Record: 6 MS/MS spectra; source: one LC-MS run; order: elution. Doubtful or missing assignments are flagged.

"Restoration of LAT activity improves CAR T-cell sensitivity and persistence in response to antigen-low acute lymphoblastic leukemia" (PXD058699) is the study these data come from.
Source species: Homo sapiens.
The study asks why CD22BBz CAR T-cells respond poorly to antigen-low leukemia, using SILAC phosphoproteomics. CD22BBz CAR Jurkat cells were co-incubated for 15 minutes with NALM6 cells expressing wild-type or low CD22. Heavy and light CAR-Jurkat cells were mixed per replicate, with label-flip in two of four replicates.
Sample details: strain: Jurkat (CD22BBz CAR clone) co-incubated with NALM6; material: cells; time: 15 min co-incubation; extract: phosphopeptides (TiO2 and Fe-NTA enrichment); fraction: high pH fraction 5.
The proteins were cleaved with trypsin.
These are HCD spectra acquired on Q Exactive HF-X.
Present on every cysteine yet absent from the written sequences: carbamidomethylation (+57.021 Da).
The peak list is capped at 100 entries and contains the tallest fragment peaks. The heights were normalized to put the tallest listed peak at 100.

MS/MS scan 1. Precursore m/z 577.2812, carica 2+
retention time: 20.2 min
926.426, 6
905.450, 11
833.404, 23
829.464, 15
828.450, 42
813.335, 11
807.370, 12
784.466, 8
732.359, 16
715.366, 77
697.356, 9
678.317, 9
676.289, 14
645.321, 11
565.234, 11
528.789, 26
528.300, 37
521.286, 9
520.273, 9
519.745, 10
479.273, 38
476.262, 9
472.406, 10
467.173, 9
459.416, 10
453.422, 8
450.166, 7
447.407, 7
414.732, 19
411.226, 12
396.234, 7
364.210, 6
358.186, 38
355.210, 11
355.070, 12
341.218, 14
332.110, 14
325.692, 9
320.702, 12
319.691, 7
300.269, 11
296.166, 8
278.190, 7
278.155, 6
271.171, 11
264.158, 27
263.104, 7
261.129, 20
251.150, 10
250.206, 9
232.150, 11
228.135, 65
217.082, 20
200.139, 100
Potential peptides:
1. NIIHGS[Phospho]DSVK[Label:2H(4)] [50%]
2. NIIHGSDS[Phospho]VK[Label:2H(4)] [50%]
Positional isomers that this scan does not fully resolve.
Peak assignments (top candidate):
* 200.139 = a2
* 228.135 = b2
* 250.206 = y2
* 251.150 = int IH
* 341.218 = b3
* 358.186 = y7-H3PO4(2+)
* 414.732 = y8-H3PO4(2+)
* 521.286 = y5-H3PO4
* 528.300 = precursor-H3PO4(2+)
* 676.289 = y6
* 715.366 = y7-H3PO4
* 813.335 = y7
* 828.450 = y8-H3PO4
* 905.450 = b9-H3PO4
* 926.426 = y8

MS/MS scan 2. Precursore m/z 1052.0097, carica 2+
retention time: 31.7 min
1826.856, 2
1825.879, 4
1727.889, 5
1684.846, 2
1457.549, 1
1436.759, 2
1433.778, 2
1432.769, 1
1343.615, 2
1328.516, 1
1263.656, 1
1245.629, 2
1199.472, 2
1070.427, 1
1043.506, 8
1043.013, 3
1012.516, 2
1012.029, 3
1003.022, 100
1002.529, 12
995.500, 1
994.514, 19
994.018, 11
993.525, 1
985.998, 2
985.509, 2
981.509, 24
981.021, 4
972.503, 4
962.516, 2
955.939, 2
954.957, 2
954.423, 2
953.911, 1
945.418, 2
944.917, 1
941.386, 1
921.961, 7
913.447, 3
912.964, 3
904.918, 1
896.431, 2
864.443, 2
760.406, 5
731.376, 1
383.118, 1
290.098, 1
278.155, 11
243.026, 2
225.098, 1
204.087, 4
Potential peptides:
1. R[Label:13C(6)]DGPGLER[Label:13C(6)]S[Phospho]PGEPGGAAPER[Label:13C(6)] [90%]
Peak assignments:
* 278.155 = b2
* 731.376 = b7
* 760.406 = y8
* 864.443 = y18-H3PO4(2+)
* 904.918 = y18-NH3(2+)
* 912.964 = b19-H3PO4(2+)
* 913.447 = y18(2+)
* 921.961 = y19-H3PO4(2+)
* 962.516 = b9-H3PO4
* 1003.022 = precursor-H3PO4(2+)
* 1043.013 = precursor-H2O(2+)
* 1043.506 = y11
* 1245.629 = b12-H3PO4
* 1343.615 = b12
* 1727.889 = y18-H3PO4
* 1825.879 = y18

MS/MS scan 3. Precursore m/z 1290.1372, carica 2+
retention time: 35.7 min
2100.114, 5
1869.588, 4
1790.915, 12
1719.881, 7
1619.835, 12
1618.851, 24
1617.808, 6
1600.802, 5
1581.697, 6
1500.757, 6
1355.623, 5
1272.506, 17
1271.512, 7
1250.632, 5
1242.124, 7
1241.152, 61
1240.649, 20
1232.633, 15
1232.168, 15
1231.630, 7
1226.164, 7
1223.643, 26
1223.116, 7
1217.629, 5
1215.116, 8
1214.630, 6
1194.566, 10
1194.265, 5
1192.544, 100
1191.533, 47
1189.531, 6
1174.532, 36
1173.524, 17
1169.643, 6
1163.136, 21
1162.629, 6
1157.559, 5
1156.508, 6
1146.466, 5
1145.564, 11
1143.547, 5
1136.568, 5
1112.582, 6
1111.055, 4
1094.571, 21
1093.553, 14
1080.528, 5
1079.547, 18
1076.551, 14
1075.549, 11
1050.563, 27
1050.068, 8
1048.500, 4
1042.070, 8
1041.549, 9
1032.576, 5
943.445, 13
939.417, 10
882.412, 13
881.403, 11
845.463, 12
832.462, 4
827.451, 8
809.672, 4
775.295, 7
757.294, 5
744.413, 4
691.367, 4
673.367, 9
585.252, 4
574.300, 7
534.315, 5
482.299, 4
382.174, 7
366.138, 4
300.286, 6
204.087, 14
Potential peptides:
1. S[Phospho]SPQPLVATPSQHHQQQQQQIK[Label:2H(4)] [70%]
2. SS[Phospho]PQPLVATPSQHHQQQQQQIK[Label:2H(4)] [15%]
Positional isomers that this scan does not fully resolve.
Peak assignments (top candidate):
* 382.174 = b4-H3PO4
* 482.299 = int PLVAT
* 691.367 = b7-H3PO4
* 943.445 = b9-H2O
* 1032.576 = y8
* 1041.549 = y18-H2O(2+)
* 1042.070 = y18-NH3(2+)
* 1050.563 = y18(2+)
* 1163.136 = y20(2+)
* 1169.643 = y9
* 1241.152 = precursor-H3PO4(2+)
* 1600.802 = y13-H2O
* 1618.851 = y13
* 1719.881 = y14
* 1790.915 = y15
* 2100.114 = y18

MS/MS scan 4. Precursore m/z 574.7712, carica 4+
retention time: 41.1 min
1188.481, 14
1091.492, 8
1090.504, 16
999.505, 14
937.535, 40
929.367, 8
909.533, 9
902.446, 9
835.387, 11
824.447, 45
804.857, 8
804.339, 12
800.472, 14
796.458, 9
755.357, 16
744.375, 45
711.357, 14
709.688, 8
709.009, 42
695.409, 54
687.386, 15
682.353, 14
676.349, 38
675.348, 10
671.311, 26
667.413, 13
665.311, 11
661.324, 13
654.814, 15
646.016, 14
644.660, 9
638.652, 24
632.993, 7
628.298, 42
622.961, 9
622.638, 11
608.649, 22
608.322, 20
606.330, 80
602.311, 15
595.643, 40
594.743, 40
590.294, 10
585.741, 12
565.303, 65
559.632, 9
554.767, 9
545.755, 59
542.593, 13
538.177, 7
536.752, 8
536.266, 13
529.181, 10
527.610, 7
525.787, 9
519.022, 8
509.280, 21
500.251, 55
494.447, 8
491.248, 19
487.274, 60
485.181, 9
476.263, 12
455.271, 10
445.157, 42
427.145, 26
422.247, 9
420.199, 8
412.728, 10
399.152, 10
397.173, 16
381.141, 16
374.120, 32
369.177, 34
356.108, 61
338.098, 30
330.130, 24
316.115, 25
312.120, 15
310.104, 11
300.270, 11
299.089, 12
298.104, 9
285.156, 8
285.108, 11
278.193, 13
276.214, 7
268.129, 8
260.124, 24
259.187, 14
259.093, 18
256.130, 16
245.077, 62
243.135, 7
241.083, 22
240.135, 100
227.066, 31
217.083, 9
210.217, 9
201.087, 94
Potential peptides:
1. GNLELR[Label:13C(6)]PGGAHPGTCS[Phospho]PSR[Label:13C(6)]PGS [95%]
Peak assignments:
* 256.130 = int PGT
* 260.124 = y3
* 268.129 = b3-NH3
* 285.156 = b3
* 397.173 = b4-NH3
* 420.199 = int PGGAH
* 422.247 = y4
* 509.280 = y5
* 545.755 = y11-H3PO4(2+)
* 585.741 = y11-H2O(2+)
* 594.743 = y11(2+)
* 606.330 = y6
* 628.298 = y18(3+)
* 671.311 = y19(3+)
* 675.348 = y7-H3PO4
* 709.009 = y20(3+)
* 755.357 = y16-H3PO4(2+)
* 804.339 = y16(2+)
* 835.387 = y8-H3PO4
* 1090.504 = y11-H3PO4
* 1188.481 = y11

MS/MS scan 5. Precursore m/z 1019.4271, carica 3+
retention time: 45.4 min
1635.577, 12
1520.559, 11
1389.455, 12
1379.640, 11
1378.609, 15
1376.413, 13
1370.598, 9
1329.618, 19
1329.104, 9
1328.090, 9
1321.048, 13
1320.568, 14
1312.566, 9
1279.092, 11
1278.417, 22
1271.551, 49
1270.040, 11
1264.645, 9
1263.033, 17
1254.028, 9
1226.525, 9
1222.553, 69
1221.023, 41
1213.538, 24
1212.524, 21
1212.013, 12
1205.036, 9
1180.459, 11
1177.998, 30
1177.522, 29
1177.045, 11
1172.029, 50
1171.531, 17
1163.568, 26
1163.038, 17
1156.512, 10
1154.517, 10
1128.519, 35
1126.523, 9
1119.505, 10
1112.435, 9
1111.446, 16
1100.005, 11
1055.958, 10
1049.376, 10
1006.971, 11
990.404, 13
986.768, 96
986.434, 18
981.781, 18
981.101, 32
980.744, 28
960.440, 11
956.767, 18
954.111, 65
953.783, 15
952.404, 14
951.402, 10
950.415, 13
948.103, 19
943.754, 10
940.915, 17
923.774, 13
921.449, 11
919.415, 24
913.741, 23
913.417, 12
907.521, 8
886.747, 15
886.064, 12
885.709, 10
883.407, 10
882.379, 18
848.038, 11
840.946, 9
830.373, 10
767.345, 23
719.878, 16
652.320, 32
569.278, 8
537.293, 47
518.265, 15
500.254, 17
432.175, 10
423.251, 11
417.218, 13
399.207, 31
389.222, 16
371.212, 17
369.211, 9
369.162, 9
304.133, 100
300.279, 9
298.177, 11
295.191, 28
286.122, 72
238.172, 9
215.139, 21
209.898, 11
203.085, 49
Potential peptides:
1. MATLTSGGEK[Label:2H(4)]PNK[Label:2H(4)]DLES[Phospho]CS[Phospho]DDDNQGSK[Label:2H(4)] [99%]
Peak assignments:
* 203.085 = b2
* 215.139 = int TL
* 238.172 = y2
* 286.122 = b3-H2O
* 295.191 = y3
* 304.133 = b3
* 389.222 = a4
* 399.207 = b4-H2O
* 417.218 = b4
* 423.251 = y4
* 500.254 = b5-H2O
* 518.265 = b5
* 537.293 = y5
* 652.320 = y6
* 719.878 = b14(2+)
* 767.345 = y7
* 830.373 = b9-H2O
* 840.946 = b16(2+)
* 882.379 = y8
* 951.402 = y9-H3PO4
* 986.768 = precursor-H3PO4(3+)
* 1049.376 = y9
* 1055.958 = y18-H3PO4(2+)
* 1221.023 = y22-H3PO4(2+)
* 1271.551 = y23-H3PO4(2+)
* 1278.417 = y11-H3PO4
* 1328.090 = y24-H3PO4(2+)
* 1376.413 = y11
* 1378.609 = y25-H3PO4(2+)
* 1520.559 = y13-H3PO4
* 1635.577 = y14-H3PO4

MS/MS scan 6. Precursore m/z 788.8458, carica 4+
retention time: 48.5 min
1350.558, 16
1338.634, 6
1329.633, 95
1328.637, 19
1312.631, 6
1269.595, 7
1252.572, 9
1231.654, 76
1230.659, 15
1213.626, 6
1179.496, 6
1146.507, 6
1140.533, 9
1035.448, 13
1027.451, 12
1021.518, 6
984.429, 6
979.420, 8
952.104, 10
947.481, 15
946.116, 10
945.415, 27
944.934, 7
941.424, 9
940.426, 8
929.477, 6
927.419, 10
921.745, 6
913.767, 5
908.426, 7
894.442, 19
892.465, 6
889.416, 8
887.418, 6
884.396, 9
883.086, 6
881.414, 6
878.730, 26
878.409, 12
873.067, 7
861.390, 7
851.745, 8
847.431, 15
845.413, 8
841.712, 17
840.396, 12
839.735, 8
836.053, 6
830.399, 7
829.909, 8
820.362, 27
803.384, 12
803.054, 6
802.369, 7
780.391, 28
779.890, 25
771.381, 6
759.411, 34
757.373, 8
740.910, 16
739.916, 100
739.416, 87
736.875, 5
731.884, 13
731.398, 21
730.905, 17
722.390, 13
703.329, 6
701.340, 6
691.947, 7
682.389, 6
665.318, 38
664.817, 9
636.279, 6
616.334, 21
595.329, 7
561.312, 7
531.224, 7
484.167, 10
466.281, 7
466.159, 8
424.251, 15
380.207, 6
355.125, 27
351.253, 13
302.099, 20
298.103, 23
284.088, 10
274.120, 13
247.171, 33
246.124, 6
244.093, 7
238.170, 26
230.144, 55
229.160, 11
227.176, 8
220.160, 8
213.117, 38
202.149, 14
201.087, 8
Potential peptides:
1. EADGEQDEEEK[Label:2H(4)]DDGEAK[Label:2H(4)]EIST[Phospho]PTHWSK[Label:2H(4)] [90%]
2. EADGEQDEEEK[Label:2H(4)]DDGEAK[Label:2H(4)]EIS[Phospho]TPTHWSK[Label:2H(4)] [5%]
Positional isomers that this scan does not fully resolve.
Peak assignments (top candidate):
* 201.087 = b2
* 220.160 = y2-H2O
* 238.170 = y2
* 298.103 = b3-H2O
* 355.125 = b4-H2O
* 380.207 = y6(2+)
* 424.251 = y3
* 484.167 = b5-H2O
* 561.312 = y4
* 736.875 = y12(2+)
* 759.411 = y6
* 803.384 = y20(3+)
* 829.909 = y14(2+)
* 841.712 = y21(3+)
* 878.409 = y15-H2O(2+)
* 884.396 = y22(3+)
* 887.418 = y15(2+)
* 927.419 = y23(3+)
* 929.477 = y8-H3PO4
* 940.426 = y7
* 941.424 = y7 13C
* 944.934 = y16(2+)
* 1027.451 = y8
* 1140.533 = y9
* 1252.572 = y10-NH3
* 1269.595 = y10